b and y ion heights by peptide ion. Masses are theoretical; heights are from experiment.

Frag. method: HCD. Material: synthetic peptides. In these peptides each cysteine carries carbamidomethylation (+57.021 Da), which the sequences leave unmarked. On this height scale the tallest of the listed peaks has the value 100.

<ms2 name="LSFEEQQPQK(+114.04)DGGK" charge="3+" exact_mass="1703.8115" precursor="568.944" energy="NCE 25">
<mz_values>147.113 201.123 204.134 261.156 348.192 376.183 422.220 477.234 486.249 550.278 606.277 614.799 618.321 679.321 734.336 746.379 751.350 752.855 796.371 843.432 862.394 971.490 1099.549 1228.592</mz_values>
<intensity_values>2 35 2 11 2 14 45 9 2 7 12 18 13 27 8 5 5 100 83 92 6 8 3 3</intensity_values>
<assignment>"y1" "b2" "y2" "y3" "b3" "y4" "y7²⁺" "b4" "y8²⁺" "y9²⁺" "b5" "y10²⁺" "y5" "y11²⁺" "b6" "y6" "b12²⁺" "y12²⁺" "y13²⁺" "y7" "b7" "y8" "y9" "y10"</assignment>
</ms2>

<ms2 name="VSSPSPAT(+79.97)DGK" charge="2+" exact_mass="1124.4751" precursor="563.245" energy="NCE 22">
<mz_values>147.113 187.108 204.134 274.140 319.161 371.193 426.679 458.225 470.195 513.711 555.277 668.265 755.297 852.350 939.382 1026.414</mz_values>
<intensity_values>3 18 3 5 3 3 58 4 100 13 4 15 9 57 25 11</intensity_values>
<assignment>"y1" "b2" "y2" "b3" "y3" "b4" "y8²⁺" "b5" "y9²⁺" "y10²⁺" "b6" "y6" "y7" "y8" "y9" "y10"</assignment>
</ms2>

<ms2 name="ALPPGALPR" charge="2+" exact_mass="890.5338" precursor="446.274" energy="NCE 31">
<mz_values>175.119 185.128 272.172 305.687 354.214 385.256 436.255 456.293 513.314 610.367 707.420</mz_values>
<intensity_values>2 3 2 65 100 1 2 3 18 57 21</intensity_values>
<assignment>"y1" "b2" "y2" "y6²⁺" "y7²⁺" "y3" "b5" "y4" "y5" "y6" "y7"</assignment>
</ms2>

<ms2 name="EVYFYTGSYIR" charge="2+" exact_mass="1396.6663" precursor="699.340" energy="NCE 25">
<mz_values>175.119 229.118 288.203 392.182 430.219 451.266 503.753 538.298 539.250 585.285 595.320 696.367 702.313 803.361 859.431 1006.499 1169.563</mz_values>
<intensity_values>5 36 2 24 2 4 3 6 8 12 39 73 3 1 100 57 50</intensity_values>
<assignment>"y1" "b2" "y2" "b3" "y7²⁺" "y3" "y8²⁺" "y4" "b4" "y9²⁺" "y5" "y6" "b5" "b6" "y7" "y8" "y9"</assignment>
</ms2>

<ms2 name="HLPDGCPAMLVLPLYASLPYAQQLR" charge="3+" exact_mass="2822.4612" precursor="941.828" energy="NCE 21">
<mz_values>175.119 251.150 288.203 416.262 438.240 490.210 494.782 544.320 546.752 596.286 615.357 652.828 655.349 680.282 701.354 757.897 760.417 778.421 816.959 839.428 874.947 875.473 918.463 975.005 979.412 988.557 1075.589 1092.496 1146.627 1191.565 1304.649 1309.690 1514.786 1519.827</mz_values>
<intensity_values>2 2 1 2 7 2 1 3 11 24 2 16 1 1 7 9 16 1 4 15 17 100 8 3 3 8 12 4 7 10 26 4 2 11</intensity_values>
<assignment>"y1" "b2" "y2" "y3" "y7²⁺" "b9²⁺" "y8²⁺" "y4" "b10²⁺" "b11²⁺" "y5" "b12²⁺" "y11²⁺" "b6" "b13²⁺" "b14²⁺" "y13²⁺" "y6" "y14²⁺" "b15²⁺" "b16²⁺" "y7" "b17²⁺" "b18²⁺" "b9" "y8" "y9" "b10" "y10" "b11" "b12" "y11" "b14" "y13"</assignment>
</ms2>

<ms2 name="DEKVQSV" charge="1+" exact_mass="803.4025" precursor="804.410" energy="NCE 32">
<mz_values>118.086 205.118 245.077 333.177 373.172 432.245 472.240 560.340 600.299 687.331 689.383</mz_values>
<intensity_values>4 1 10 8 33 3 100 13 30 11 6</intensity_values>
<assignment>"y1" "y2" "b2" "y3" "b3" "y4" "b4" "y5" "b5" "b6" "y6"</assignment>
</ms2>

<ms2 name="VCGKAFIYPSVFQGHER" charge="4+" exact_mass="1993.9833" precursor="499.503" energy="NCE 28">
<mz_values>175.119 260.106 304.162 313.654 332.168 352.846 387.188 388.710 407.200 436.722 441.220 445.223 470.241 480.238 498.242 516.260 528.765 562.284 579.302 610.296 626.300 632.646 663.328 666.838 773.369 776.412 872.437 939.476 959.469 1056.522</mz_values>
<intensity_values>3 7 3 1 1 27 8 3 6 6 4 1 2 14 20 2 100 1 6 20 15 11 10 1 24 23 8 4 11 7</intensity_values>
<assignment>"y1" "b2" "y2" "y5²⁺" "b6²⁺" "y9³⁺" "y6²⁺" "b7²⁺" "y10³⁺" "y7²⁺" "y3" "b4" "b8²⁺" "y8²⁺" "y4" "b5" "y9²⁺" "b10²⁺" "y15³⁺" "y10²⁺" "y5" "y16³⁺" "b6" "y11²⁺" "y6" "b7" "y7" "b8" "y8" "y9"</assignment>
</ms2>

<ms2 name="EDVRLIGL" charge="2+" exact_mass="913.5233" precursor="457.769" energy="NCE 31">
<mz_values>132.102 189.123 245.077 302.207 500.246 571.393 613.330 670.461 726.414 783.436 785.488</mz_values>
<intensity_values>80 100 8 3 20 23 40 29 36 27 16</intensity_values>
<assignment>"y1" "y2" "b2" "y3" "b4" "y5" "b5" "y6" "b6" "b7" "y7"</assignment>
</ms2>

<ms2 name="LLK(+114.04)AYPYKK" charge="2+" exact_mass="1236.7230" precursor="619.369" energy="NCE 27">
<mz_values>147.113 227.175 275.208 438.271 469.313 506.285 535.324 540.350 562.827 698.387 703.414 769.424 800.466 963.530 1011.562 1091.625 1124.646</mz_values>
<intensity_values>20 15 13 4 40 100 59 13 56 29 27 69 4 10 64 10 6</intensity_values>
<assignment>"y1" "b2" "y2" "y3" "b3" "y7²⁺" "y4" "b4" "y8²⁺" "y5" "b5" "y6" "b6" "b7" "y7" "b8" "y8"</assignment>
</ms2>

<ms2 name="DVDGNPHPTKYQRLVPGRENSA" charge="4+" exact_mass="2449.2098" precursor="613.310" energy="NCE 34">
<mz_values>177.087 215.103 330.130 365.678 572.644 613.834 618.331 650.682 688.696 695.365 707.703 730.348 746.045 759.413 809.937 829.416 858.463 926.992 942.500 975.519</mz_values>
<intensity_values>2 23 3 2 4 6 9 21 2 6 28 12 97 3 6 2 100 9 2 10</intensity_values>
<assignment>"y2" "b2" "b3" "y7²⁺" "y15³⁺" "y11²⁺" "y16³⁺" "y17³⁺" "y18³⁺" "y12²⁺" "y19³⁺" "y7" "y20³⁺" "y13²⁺" "y14²⁺" "y8" "y15²⁺" "y16²⁺" "y9" "y17²⁺"</assignment>
</ms2>

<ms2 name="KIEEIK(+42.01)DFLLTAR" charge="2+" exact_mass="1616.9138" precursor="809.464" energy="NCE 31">
<mz_values>175.119 242.186 246.156 347.204 371.229 460.288 500.271 503.290 559.832 573.372 613.356 720.440 783.461 835.467 898.488 1005.573 1045.556 1118.657 1158.641 1247.699 1271.725 1376.742 1489.826</mz_values>
<intensity_values>12 14 7 19 10 16 9 3 4 12 14 42 9 53 13 84 4 48 8 48 5 100 32</intensity_values>
<assignment>"y1" "b2" "y2" "y3" "b3" "y4" "b4" "y8²⁺" "y9²⁺" "y5" "b5" "y6" "b6" "y7" "b7" "y8" "b8" "y9" "b9" "y10" "b10" "y11" "y12"</assignment>
</ms2>